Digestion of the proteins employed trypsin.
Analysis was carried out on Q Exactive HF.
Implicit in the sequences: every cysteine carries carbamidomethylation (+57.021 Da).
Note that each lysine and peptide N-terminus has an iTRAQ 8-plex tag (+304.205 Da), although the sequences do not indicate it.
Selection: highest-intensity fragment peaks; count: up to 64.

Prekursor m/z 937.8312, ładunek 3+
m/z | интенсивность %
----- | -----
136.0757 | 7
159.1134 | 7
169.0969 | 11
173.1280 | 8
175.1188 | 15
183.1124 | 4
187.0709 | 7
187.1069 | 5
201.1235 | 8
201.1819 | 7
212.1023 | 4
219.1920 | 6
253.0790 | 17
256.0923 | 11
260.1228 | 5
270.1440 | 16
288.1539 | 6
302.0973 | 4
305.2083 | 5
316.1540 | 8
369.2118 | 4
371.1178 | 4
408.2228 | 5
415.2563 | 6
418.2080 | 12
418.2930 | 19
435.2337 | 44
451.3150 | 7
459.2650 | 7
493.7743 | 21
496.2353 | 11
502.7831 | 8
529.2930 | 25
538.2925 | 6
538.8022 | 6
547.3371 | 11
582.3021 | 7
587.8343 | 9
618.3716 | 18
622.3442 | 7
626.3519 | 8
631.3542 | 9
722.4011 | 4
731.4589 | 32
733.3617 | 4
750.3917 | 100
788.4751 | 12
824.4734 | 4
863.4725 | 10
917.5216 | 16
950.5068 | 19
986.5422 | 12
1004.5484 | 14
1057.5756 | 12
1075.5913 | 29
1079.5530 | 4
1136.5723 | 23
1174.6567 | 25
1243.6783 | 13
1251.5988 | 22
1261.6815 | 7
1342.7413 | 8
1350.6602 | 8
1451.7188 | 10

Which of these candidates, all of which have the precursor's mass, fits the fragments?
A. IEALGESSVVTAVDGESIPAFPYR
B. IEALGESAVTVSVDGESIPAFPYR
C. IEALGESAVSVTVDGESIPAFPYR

IEALGESAVSVTVDGESIPAFPYR, candidate C.

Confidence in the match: very high
Annotated peaks: 750.3917 y6; 435.2337 y3; 731.4589 b4; 1075.5913 b8; 1174.6567 b9; 1136.5723 y10; 1251.5988 y11; 418.2930 b1; 950.5068 y8; 618.3716 b3; 917.5216 b6; 270.1440 int(SVT-H2O); 175.1188 y1; 1004.5484 b7; 1243.6783 b10-H2O; 986.5422 b7-H2O; 788.4751 b5; 418.2080 y3-NH3; 1057.5756 b8-H2O; 169.0969 int(PA); 547.3371 b2; 1451.7188 y13; 863.4725 y7; 201.1235 int(VT); 173.1280 int(VT-CO); 1342.7413 b11-H2O; 1350.6602 y12; 582.3021 y4; 159.1134 int(VS-CO); 1261.6815 b10; 187.0709 int(GE); 136.0757 Y immonium; 288.1539 int(SVT); 187.1069 int(VS); 183.1124 int(VT-H2O); 1079.5530 y9; 733.3617 y6-NH3; 302.0973 int(DGE); 369.2118 int(SIPA)